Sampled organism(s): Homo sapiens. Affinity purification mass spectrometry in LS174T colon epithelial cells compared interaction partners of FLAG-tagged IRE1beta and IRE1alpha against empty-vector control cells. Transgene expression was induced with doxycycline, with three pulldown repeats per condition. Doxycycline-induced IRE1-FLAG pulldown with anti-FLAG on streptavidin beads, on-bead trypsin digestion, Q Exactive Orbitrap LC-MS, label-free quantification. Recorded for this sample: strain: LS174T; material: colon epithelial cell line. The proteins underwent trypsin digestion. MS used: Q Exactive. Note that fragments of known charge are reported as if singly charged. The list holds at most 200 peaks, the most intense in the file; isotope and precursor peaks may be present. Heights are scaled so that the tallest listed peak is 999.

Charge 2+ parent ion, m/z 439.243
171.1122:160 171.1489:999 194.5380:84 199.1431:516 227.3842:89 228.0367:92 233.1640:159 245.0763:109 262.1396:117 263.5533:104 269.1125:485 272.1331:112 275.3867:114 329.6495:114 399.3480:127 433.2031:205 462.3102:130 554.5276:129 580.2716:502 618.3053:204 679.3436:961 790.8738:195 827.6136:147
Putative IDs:
#1 VVVFGNDK (0.99)
Mods: none
Molecular formula: C40H64N10O12
Calculated mass: 876.4705 Da
Share of listed intensity explained: 56%
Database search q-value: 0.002
Protein match: ATP synthase F(1) complex subunit alpha, mitochondrial (ATP5F1A, P25705)
Residues: 116-123
Organism: Homo sapiens
Stretches of unproven order: G5-N6, D7-K8
Ion assignments: y2 262.1396, y4 433.2031, y5 580.2716, y6 679.3436, b2 199.1431, a2 171.1489